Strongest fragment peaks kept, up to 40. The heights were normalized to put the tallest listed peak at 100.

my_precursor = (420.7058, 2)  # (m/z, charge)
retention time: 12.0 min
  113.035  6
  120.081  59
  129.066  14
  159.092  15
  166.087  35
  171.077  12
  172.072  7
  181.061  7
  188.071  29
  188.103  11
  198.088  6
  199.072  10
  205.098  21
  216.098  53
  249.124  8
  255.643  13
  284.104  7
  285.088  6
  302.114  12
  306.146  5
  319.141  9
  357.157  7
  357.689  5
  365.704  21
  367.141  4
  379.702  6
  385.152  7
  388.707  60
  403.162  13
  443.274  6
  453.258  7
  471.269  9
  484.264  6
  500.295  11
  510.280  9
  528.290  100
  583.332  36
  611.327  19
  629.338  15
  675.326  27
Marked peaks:
- y1 +F, 166.087
- b5, 471.269
- b6 +G, 528.290
- b7 +M(ox), 675.326
- y2-CH4SO, 249.124
- y3-CH4SO, 306.146
- b5-H2O, 453.258
- b6-H2O, 510.280
- b6-H2O^2, 255.643
- b7-CH4SO, 611.327
- a5, 443.274
- a6, 500.295
- p-CH4SO^2, 388.707
- int. GGT-H2O, 198.088
- int. GGT, 216.098
- immonium F, 120.081
Peptide: RVGGTGM(ox)F
Confidence: moderate
Precursor neutral mass: 839.397 Da

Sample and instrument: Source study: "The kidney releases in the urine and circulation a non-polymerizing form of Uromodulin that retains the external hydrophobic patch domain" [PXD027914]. Sample origin: Homo sapiens. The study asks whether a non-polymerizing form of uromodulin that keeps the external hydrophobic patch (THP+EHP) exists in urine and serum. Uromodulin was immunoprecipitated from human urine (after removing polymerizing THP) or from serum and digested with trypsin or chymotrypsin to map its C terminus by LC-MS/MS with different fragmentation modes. Experimental condition: method: Orbitrap Fusion Lumos, chymotrypsin digest, EThcD. The protease here was chymotrypsin. Precursors were fragmented using HCD.